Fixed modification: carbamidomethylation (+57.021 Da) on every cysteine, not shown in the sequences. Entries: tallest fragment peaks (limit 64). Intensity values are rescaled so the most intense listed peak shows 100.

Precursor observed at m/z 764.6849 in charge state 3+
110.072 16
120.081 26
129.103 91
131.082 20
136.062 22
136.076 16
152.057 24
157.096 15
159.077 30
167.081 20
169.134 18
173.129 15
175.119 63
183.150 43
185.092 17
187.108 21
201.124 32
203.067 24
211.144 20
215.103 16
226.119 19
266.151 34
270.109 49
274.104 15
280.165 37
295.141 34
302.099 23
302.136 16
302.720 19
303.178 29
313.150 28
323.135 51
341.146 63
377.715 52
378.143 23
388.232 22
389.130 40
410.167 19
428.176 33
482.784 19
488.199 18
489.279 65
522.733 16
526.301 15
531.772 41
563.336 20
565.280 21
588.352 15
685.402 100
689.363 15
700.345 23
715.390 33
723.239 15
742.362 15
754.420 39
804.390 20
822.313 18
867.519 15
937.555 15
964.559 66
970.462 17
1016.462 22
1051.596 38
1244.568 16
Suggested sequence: [-17.0265]-QASASDADVSDISPLS[+79.9663]PVTAAAR
ID confidence: 99%
Alternatives: none
Modified residues: cyclisation to pyroglutamate on the N-terminus and phosphorylation on S16
Formula: C92H151N26O40P
Calculated mass: 2291.0319 Da
Intensity explained: 63%
Protein match: mitogen-activated protein kinase kinase (os-5, V5IQK3)
Protein's organism: Neurospora crassa
Measured neutral mass: 2291.033 Da
Residues the ladder does not order: Q1-S3, D6-S13, P14-S16
Assigned peaks:
AS-CO internal 131.082
SP-CO internal 157.096
AS internal 159.077
SP-H2O internal 167.081
IS-CO internal 173.129
y1 175.119
PL-CO internal 183.150
SP internal 185.092
VS internal 187.108
IS internal 201.124
SD internal 203.067
PL internal 211.144
DV internal 215.103
b3 270.109
ASD internal 274.104
DAD internal 302.099
DVS internal 302.136
a4 313.150
b4-H2O 323.135
b4 341.146
y8-H3PO4 2+ 377.715
PLS[+79.9663] internal 378.143
y4 388.232
SDAD internal 389.130
b5-H2O 410.167
b5 428.176
y10-H3PO4 2+ 482.784
y5 489.279
y11-H3PO4 2+ 526.301
y10 2+ 531.772
y6 588.352
y7 685.402
y8-H3PO4 754.420
y10-H3PO4 964.559
y11-H3PO4 1051.596

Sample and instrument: Sample: Neurospora crassa. Sample details: strain: FGSC 2489; genotype: wild type; medium: Vogel's salts, pre-grown on 2% sucrose; treatment: D-xylose; dose: 2 mM; time: 2 minute; extract: IMAC phosphopeptide enrichment. Digestion protease: trypsin. Measured on Q Exactive.